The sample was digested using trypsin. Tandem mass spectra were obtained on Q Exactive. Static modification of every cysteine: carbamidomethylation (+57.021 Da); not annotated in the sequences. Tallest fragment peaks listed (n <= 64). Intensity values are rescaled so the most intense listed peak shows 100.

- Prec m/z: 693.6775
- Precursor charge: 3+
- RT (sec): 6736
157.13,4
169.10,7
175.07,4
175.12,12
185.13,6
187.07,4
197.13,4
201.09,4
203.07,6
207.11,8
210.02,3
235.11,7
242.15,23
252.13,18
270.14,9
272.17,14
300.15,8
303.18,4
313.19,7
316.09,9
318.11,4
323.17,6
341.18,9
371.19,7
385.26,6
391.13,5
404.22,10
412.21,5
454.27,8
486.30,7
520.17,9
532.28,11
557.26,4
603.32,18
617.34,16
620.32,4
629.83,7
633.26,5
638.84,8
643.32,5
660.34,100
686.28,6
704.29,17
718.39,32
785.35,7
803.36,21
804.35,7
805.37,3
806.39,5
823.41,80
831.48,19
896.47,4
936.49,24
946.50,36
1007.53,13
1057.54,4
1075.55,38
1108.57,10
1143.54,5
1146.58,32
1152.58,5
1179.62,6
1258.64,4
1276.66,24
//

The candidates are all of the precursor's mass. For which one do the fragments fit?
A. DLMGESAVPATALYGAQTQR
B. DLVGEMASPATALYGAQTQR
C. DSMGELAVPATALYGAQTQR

C, peptide DSMGELAVPATALYGAQTQR. The number of matched b and y ions is 18 for A, 16 for B and 21 for C.

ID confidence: firm
Interpreted peaks:
157.13 → internal LA-CO
169.10 → internal PA
175.07 → a2
175.12 → y1
185.13 → internal LA
187.07 → internal GE
197.13 → internal VP
203.07 → b2
252.13 → internal PAT-H2O
270.14 → internal PAT
300.15 → internal GEL
303.18 → y2
316.09 → b3-H2O
318.11 → internal MGE
341.18 → internal PATA
371.19 → internal GELA
391.13 → b4
404.22 → y3
412.21 → y7++
454.27 → internal PATAL
520.17 → b5
532.28 → y4
603.32 → y5
629.83 → y12-H2O++
633.26 → b6
638.84 → y12++
643.32 → y6-NH3
660.34 → y6
686.28 → b7-H2O
704.29 → b7
785.35 → b8-H2O
803.36 → b8
806.39 → y7-NH3
823.41 → y7
936.49 → y8
1007.53 → y9
1108.57 → y10
1143.54 → b12
1179.62 → y11
1258.64 → y12-H2O
1276.66 → y12